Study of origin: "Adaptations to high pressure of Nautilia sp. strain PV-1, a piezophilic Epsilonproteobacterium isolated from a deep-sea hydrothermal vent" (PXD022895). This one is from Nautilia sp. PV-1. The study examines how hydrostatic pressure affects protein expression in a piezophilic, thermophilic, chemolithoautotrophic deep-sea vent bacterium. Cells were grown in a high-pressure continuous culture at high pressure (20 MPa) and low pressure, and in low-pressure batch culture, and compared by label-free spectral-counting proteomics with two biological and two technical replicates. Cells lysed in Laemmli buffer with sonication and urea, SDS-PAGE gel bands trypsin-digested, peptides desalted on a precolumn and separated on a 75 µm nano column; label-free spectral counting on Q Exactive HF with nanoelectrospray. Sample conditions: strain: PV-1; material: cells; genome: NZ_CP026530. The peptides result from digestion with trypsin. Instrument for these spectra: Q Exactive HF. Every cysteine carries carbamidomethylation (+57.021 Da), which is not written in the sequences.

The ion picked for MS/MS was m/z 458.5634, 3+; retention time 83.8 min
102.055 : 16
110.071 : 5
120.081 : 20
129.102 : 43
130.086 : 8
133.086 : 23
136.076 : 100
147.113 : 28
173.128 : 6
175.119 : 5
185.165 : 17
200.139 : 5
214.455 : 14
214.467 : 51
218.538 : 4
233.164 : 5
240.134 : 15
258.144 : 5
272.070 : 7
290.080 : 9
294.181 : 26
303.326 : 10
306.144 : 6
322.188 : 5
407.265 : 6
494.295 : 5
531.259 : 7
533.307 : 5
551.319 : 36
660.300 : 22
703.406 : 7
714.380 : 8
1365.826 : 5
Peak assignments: 147.113 is y1 +K; 294.181 is y2 +F; 407.265 is y3 +L; 494.295 is y4 +S; 551.319 is y5 +G; 714.380 is y6 +Y; 531.259 is b4; 660.300 is b5 +E; 129.102 is y1-H2O; 130.086 is y1-NH3; 533.307 is y5-H2O; 240.134 is internal-GSL-H2O; 258.144 is internal-GSL; 272.070 is internal-EC-H2O; 290.080 is internal-EC; 102.055 is imm E; 120.081 is imm F; 136.076 is imm Y
Proposed peptide: KIECEYGSLFK, probability 0.98
Modifications: only the fixed ones
Elemental formula: C62H96N14O19S
Theoretical neutral mass: 1372.6697 Da
Share of listed intensity explained: 68%
Backbone bonds with an ion: 7 of 10
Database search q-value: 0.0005
Source protein: Coproporphyrinogen III oxidase (hemG, B9L5N9)
Location: 172-182
Measured neutral mass: 1372.668 Da